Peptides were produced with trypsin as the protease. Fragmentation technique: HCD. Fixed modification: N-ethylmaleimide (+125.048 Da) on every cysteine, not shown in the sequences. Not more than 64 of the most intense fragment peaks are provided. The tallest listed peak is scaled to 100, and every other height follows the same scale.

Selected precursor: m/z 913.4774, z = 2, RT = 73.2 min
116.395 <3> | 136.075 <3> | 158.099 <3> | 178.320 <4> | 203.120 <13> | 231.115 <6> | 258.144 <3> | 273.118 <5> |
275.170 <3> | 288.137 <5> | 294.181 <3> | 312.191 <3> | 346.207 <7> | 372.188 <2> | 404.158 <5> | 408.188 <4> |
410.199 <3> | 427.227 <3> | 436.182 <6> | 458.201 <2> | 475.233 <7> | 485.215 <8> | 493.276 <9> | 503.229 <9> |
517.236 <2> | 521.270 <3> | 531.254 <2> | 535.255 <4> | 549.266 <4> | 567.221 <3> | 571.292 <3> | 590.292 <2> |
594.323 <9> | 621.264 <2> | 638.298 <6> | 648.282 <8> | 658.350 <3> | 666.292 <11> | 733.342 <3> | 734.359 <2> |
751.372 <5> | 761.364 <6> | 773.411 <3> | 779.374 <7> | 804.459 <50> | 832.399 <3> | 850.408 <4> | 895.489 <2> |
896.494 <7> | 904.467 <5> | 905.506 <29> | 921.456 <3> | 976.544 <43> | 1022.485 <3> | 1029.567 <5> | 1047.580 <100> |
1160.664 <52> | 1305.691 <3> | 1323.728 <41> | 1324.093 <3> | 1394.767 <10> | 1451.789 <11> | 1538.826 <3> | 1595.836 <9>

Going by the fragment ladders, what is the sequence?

At charge 2+, a precursor m/z of 913.4774 gives a neutral mass of 1824.940 Da.

y fragments, read from the C-terminus, starting with one water and one proton (19.018):
y2 275.170: +256.152 = a gap (could be K + Q, in either order)
y3 346.207: +71.037 = A
y4 493.276: +147.069 = F
y5 594.323: +101.047 = T
y7 804.459: +210.136 = a gap (could be L/I + P, in either order)
y8 905.506: +101.047 = T
y9 976.544: +71.038 = A
y10 1047.580: +71.036 = A
y11 1160.664: +113.084 = L/I
y12 1323.728: +163.064 = Y
y13 1394.767: +71.039 = A
y14 1451.789: +57.022 = G
y15 1538.826: +87.037 = S
y16 1595.836: +57.010 = G
From the last y ion up to MH+: 230.11 = a gap (could be M + V, in either order)

b ladder from the N-terminus, baseline proton = 1.007:
b2 231.115: +230.108 = a gap (could be E + T, or M + V, in either order)
b3 288.137: +57.022 = G
b? 503.229: +215.092 = a gap (could be N + T, or Q + S, in either order)
b? 666.292: +163.063 = Y
b? 779.374: +113.082 = L/I
b? 850.408: +71.034 = A
b? 921.456: +71.048 = A

These singly charged ions give only part of the sequence: <230.108>GSGAYLAAT<210.136>TFA<256.152>. Each L may be isoleucine.

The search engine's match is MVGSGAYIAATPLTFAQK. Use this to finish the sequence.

MV weighs 230.109, for the gap of 230.108.
PL weighs 210.137, for the gap of 210.136.
QK weighs 256.154, for the gap of 256.152.
Its calculated mass is 1824.944 Da, and the precursor gives 1824.940.

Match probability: 0.99
Assigned peaks: y2 = 275.170, y3 = 346.207, y4 = 493.276, y5 = 594.323, y7 = 804.459, y8 = 905.506, y9 = 976.544, y10 = 1047.580, y11 = 1160.664, y12 = 1323.728, y13 = 1394.767, y14 = 1451.789, y15 = 1538.826, y16 = 1595.836, b2 = 231.115, b3 = 288.137, b6 = 503.229, b7 = 666.292, b8 = 779.374, b9 = 850.408, b10 = 921.456, y2-NH3 = 258.144, y10-H2O = 1029.567, b6-H2O = 485.215, b7-H2O = 648.282, b8-H2O = 761.364, b9-H2O = 832.399, a2 = 203.120, a6 = 475.233, a7 = 638.298, prec-H2O²⁺ = 904.467, internal GSGA = 273.118, internal TPL-H2O = 294.181, internal TPL = 312.191, internal PLTFAQ = 658.350, immonium Y = 136.075